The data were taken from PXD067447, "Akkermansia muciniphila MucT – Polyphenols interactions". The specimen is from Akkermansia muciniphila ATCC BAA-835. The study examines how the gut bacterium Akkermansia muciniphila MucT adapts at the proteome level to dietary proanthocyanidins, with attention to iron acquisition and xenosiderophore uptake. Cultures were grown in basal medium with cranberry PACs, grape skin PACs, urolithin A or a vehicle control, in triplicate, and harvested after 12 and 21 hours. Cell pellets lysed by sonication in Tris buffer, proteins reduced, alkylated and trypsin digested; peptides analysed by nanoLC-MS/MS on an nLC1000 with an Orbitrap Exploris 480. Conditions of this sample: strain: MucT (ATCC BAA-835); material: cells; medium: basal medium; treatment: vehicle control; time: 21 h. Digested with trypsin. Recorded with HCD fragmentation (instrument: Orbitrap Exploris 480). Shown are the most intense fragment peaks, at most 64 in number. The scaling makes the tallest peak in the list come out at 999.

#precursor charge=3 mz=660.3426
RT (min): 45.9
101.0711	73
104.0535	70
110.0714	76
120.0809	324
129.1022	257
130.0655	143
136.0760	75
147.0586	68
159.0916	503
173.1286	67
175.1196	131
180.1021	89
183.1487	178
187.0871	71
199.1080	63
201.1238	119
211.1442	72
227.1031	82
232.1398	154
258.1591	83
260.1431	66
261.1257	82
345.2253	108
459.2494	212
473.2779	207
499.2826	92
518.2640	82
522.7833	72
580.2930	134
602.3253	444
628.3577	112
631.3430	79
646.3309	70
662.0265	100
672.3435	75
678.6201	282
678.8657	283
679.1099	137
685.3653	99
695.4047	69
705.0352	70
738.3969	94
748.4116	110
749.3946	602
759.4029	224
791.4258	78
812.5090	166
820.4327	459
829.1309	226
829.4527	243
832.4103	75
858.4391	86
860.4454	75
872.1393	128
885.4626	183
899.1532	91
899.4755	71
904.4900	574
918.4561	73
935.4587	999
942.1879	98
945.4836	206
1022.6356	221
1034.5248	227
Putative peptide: LM[Oxidation]KEIGAWVDAFEQLGR, 0.99
Calculated monoisotopic mass: 1977.9982 Da; Share of listed intensity explained: 49%; Bond coverage: 14 of 16; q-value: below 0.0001; Organism: Akkermansia muciniphila; Observed mass: 1978.006 Da
Peak assignments: 101.0711 -> imm. Q, 104.0535 -> imm. M, 120.0809 -> imm. F, 159.0916 -> imm. W, 175.1196 -> y1, 232.1398 -> y2, 261.1257 -> b2, 345.2253 -> y3, 473.2779 -> y4, 518.2640 -> b4, 522.7833 -> b9^2, 580.2930 -> b10^2, 602.3253 -> y5, 631.3430 -> b5, 646.3309 -> y11^2, 695.4047 -> b7-64, 749.3946 -> y6, 759.4029 -> b7, 820.4327 -> y7, 935.4587 -> y8, 945.4836 -> b8, 1034.5248 -> y9